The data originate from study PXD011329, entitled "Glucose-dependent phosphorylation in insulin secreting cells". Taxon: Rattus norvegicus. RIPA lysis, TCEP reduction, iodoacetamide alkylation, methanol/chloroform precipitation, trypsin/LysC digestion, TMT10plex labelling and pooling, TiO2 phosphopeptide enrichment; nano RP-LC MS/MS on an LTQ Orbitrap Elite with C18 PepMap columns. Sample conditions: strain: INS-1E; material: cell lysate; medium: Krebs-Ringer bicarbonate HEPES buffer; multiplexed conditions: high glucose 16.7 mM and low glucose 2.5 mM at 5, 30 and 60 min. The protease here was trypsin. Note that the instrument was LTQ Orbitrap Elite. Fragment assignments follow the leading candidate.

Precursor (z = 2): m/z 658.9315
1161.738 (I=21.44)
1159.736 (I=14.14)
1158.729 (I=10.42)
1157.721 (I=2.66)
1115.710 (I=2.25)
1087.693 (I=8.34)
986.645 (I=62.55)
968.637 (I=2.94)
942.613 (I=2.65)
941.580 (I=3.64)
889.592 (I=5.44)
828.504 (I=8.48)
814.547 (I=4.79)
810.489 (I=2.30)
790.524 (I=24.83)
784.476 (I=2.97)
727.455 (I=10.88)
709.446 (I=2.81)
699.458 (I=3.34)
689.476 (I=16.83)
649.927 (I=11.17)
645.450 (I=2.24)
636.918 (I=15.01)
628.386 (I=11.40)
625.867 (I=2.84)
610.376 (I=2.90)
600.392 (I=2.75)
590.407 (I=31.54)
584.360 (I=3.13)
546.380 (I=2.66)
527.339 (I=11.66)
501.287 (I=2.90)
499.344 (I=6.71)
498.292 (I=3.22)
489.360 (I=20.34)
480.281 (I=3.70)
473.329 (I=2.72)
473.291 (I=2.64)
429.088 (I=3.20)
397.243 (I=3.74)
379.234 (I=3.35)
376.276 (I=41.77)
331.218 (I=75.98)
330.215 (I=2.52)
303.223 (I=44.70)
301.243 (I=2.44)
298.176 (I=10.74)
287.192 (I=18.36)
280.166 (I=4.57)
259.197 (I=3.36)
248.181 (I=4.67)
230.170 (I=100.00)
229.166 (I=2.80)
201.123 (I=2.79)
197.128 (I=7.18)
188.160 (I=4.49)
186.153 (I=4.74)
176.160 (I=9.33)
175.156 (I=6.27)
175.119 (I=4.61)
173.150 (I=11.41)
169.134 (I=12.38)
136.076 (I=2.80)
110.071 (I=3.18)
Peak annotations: 376.276 = y1 +K(+229.16) | 489.360 = y2 +L | 590.407 = y3 +T | 689.476 = y4 +V | 790.524 = y5 +T | 889.592 = y6 +V | 986.645 = y7 +P | 331.218 = b1 +(+229.16)-T | 527.339 = b3 +PV | 628.386 = b4 +T | 727.455 = b5 +V | 828.504 = b6 +T | 941.580 = b7 +L | 968.637 = y7-H2O | 610.376 = b4-H2O | 709.446 = b5-H2O | 810.489 = b6-H2O | 303.223 = a1 | 499.344 = a3 | 600.392 = a4 | 699.458 = a5 | 649.927 = precursor-H2O++ | 169.134 = int(PV-CO) | 197.128 = int(PV) | 201.123 = int(VT) | 280.166 = int(PVT-H2O) | 298.176 = int(PVT) | 397.243 = int(PVTV) | 498.292 = int(PVTVT) | 230.170 = whole tag
Shortlist:
  (+229.16)-TPVTVTLK(+229.16) | 99%
Mods: a TMT 6/10/11-plex tag on the N-terminus and a TMT 6/10/11-plex tag on K8; Formula: C55[13C]8H111N11[15N]2O16; Precursor mass error: +0.3 ppm; Intensity explained: 74%; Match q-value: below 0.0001; Source protein: Hypoxia up-regulated protein 1 (Hyou1, Q63617); Location: 68-75; Precursor neutral mass: 1315.848 Da